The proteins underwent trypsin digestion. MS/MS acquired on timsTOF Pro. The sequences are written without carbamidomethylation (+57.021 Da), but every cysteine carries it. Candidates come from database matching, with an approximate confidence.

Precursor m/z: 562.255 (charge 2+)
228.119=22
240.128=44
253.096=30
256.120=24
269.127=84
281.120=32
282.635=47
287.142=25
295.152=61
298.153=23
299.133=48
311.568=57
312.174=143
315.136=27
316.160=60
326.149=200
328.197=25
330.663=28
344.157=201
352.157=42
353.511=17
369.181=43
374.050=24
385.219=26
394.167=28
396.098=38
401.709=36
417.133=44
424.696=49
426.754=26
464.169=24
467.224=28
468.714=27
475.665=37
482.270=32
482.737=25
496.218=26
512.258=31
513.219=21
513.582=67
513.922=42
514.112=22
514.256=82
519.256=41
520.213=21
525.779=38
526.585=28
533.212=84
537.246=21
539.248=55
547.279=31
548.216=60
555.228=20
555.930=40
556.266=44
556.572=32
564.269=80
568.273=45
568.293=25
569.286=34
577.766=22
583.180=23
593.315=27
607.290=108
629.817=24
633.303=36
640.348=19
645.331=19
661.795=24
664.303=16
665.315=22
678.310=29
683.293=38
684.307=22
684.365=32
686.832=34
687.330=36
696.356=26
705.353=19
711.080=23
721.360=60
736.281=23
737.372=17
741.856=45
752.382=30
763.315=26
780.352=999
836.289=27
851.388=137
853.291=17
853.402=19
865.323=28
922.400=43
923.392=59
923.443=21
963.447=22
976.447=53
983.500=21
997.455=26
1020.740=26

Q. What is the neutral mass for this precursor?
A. 1122.495 Da = 2 × (m/z − 1.00728).

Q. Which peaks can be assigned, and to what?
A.
- y3 +YER, 467.22
- y4 +T, 568.27
- y5 +D, 683.29
- y6 +P, 780.35
- y7 +A, 851.39
- b5, 344.16
- y6-NH3, 763.32
- b5-H2O, 326.15
- a5, 316.16

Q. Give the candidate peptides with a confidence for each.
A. GGSAAPDTYER - very strong, 99%

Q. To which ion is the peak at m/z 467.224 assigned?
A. At m/z 467.224 the ion is y3, which denotes the last 3 residues (YER), charge 1+.

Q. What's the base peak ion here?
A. The m/z 780.352 peak is y6, meaning the last 6 residues (PDTYER), charge 1+.

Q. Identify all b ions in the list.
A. b5.